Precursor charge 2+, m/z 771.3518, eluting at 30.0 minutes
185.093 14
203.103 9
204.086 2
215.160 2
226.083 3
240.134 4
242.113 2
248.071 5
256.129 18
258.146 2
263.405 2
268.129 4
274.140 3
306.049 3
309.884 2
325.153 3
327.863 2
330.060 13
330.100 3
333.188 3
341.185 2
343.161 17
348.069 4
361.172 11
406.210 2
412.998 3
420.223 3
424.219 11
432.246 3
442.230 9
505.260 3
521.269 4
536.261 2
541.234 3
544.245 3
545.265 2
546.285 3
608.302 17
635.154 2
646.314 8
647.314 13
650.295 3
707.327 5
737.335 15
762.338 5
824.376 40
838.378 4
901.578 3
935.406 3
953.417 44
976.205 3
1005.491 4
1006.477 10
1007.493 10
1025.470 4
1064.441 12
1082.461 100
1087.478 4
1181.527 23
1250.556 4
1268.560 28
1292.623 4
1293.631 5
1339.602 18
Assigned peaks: [(333.188, "y3"), (420.223, "y4"), (521.269, "y5"), (608.302, "y6"), (824.376, "y8"), (953.417, "y9"), (1082.461, "y10"), (1181.527, "y11"), (1268.560, "y12"), (1339.602, "y13"), (203.103, "b2"), (274.140, "b3"), (361.172, "b4"), (935.406, "y9-18"), (1064.441, "y10-18"), (1250.556, "y12-18"), (185.093, "b2-18"), (256.129, "b3-18"), (343.161, "b4-18"), (442.230, "b5-18"), (762.338, "parent-18^2"), (240.134, "internal ASV-18"), (258.146, "internal ASV")]
Candidate: TTASVEESESTSSAR 99%
PTMs: none
Elemental formula: C59H100N18O30
Precursor mass error: +2.4 ppm
Explained intensity: 68%
Source protein: Lipopolysaccharide-responsive and beige-like anchor protein (LRBA, P50851)
Taxon: Homo sapiens
Residues the ladder does not order: S8-E9, S13-R15

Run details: The specimen is from Homo sapiens. Fragmentation was done with HCD.